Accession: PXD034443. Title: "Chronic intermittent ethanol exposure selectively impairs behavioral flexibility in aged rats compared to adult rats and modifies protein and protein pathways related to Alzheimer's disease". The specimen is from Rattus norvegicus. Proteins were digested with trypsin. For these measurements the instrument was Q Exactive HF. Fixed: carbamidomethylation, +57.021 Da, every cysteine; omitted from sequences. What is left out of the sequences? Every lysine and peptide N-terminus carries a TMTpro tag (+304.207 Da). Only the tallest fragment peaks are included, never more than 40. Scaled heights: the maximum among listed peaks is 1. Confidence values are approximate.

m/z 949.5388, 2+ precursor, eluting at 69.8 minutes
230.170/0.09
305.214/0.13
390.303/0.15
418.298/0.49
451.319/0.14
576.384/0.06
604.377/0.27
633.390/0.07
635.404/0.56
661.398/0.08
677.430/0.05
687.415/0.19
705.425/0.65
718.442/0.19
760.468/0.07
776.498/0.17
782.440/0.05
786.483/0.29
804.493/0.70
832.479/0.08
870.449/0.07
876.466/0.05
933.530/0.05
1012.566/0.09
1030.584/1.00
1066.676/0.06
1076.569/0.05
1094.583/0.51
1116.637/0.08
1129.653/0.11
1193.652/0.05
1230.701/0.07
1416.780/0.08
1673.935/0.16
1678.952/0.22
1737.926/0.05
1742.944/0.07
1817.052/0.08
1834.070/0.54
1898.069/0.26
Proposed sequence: LWTVPTNM[Oxidation]PSK (confidence 0.99)
Modified residues: oxidation on M8; Calculated monoisotopic mass: 1897.0629 Da; Precursor error: +0.1 ppm; Intensity explained: 79%; Cleavages seen: 7 of 10; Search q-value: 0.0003; Neutral mass: 1897.063 Da; Order not shown by the fragments: P5-N7, P9-S10
Fragment annotation:
y7-64: 1030.584
b4: 804.493
b3: 705.425
y3: 635.404
y7: 1094.583
b1: 418.298
b4-18: 786.483
b2: 604.377
prec: 1898.069
b3-18: 687.415
y4-64: 718.442
a4: 776.498
a1: 390.303
y1: 451.319
intact tag: 305.214
y8-64: 1129.653
y5-64: 832.479
y10-64: 1416.780
b7: 1116.637
y9-64: 1230.701
a2: 576.384
y6-64: 933.530
a3: 677.430
y4: 782.440
y7-18: 1076.569
y8: 1193.652